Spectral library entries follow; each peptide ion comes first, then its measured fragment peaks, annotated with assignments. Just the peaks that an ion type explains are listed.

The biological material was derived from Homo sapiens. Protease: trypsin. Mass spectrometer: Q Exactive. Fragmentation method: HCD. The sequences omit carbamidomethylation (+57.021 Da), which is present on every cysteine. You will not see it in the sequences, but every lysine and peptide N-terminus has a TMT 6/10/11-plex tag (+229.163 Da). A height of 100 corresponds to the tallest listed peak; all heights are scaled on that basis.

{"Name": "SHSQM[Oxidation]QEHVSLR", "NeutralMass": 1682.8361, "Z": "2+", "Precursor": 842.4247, "masses": [110.072, 175.119, 230.170, 237.134, 288.203, 289.207, 317.202, 375.235, 426.266, 454.261, 474.304, 513.298, 541.293, 611.362, 641.358, 669.351, 740.406, 752.389, 810.425, 868.462, 880.446, 951.499, 1009.489, 1079.560, 1166.593, 1303.650], "heights": [46.4, 41.0, 57.6, 6.3, 8.1, 21.8, 32.9, 12.7, 19.3, 22.0, 8.6, 8.4, 13.6, 31.4, 10.9, 15.3, 6.3, 7.2, 100.0, 6.9, 7.2, 11.9, 14.6, 7.9, 16.3, 9.1], "annotation": ["immonium H", "y1", "whole tag", "HV internal", "y2", "a1", "b1", "y3", "a2", "b2", "y4", "a3", "b3", "y5", "a4", "b4", "y6", "b5-CH4SO", "precursor-CH4SO²⁺", "y7", "b6-CH4SO", "y8-CH4SO", "b7-CH4SO", "y9-CH4SO", "y10-CH4SO", "y11-CH4SO"]}
Probability correct: 99%

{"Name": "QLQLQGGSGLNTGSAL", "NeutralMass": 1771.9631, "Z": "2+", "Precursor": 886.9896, "masses": [198.087, 203.139, 216.098, 230.170, 330.234, 358.229, 443.319, 471.313, 571.377, 599.371, 712.454, 840.514, 897.535, 1098.610], "heights": [12.4, 6.7, 21.7, 100.0, 14.9, 44.2, 6.4, 22.7, 5.9, 49.2, 24.7, 22.7, 7.6, 12.6], "annotation": ["GSA-H2O internal", "y2", "GSA internal", "whole tag", "a1", "b1", "a2", "b2", "a3", "b3", "b4", "b5", "b6", "b9"]}
Probability correct: 99%

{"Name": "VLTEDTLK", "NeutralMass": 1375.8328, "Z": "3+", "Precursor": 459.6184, "masses": [102.055, 189.087, 199.071, 217.082, 230.170, 231.097, 301.243, 329.238, 359.249, 376.275, 414.327, 442.322, 489.359, 515.376, 525.359, 543.370, 590.407, 644.417, 654.402, 672.412, 687.423, 705.433, 787.439, 870.476, 888.487], "heights": [20.7, 4.4, 5.1, 3.4, 41.0, 2.3, 15.9, 42.7, 2.6, 100.0, 3.2, 31.4, 31.5, 2.7, 16.7, 19.2, 6.8, 3.8, 2.3, 10.9, 2.8, 3.0, 21.0, 4.1, 1.9], "annotation": ["immonium E", "DT-CO internal", "DT-H2O internal", "DT internal", "whole tag", "TE internal", "a1", "b1", "y1-NH3", "y1", "a2", "b2", "y2", "a3", "b3-H2O", "b3", "y3", "a4", "b4-H2O", "b4", "y4-H2O", "y4", "b5", "b6-H2O", "b6"]}
Probability correct: 99%